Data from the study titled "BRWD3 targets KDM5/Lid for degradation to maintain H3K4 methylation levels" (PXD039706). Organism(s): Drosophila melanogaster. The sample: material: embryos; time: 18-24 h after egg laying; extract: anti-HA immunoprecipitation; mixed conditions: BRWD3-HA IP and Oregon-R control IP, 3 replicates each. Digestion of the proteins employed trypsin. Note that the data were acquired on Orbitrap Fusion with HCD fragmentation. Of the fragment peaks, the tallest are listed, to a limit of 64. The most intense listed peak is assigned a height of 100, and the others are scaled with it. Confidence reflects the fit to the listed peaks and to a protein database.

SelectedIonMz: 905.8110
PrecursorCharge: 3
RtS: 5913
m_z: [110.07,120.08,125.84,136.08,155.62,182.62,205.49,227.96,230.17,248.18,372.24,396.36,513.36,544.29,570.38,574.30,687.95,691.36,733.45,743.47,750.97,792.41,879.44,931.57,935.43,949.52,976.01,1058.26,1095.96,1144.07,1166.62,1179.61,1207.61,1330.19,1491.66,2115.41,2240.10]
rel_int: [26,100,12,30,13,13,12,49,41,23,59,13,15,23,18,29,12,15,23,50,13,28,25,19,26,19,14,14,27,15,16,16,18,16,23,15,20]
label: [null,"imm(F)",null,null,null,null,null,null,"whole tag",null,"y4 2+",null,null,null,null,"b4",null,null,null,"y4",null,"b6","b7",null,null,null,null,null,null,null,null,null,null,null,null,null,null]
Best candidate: [TMT6plex]-DAASFASFLTPMLEFDPNK[TMT6plex]R, probability 60%; alternatively something else, probability 40%
Precursor neutral mass: 2714.411 Da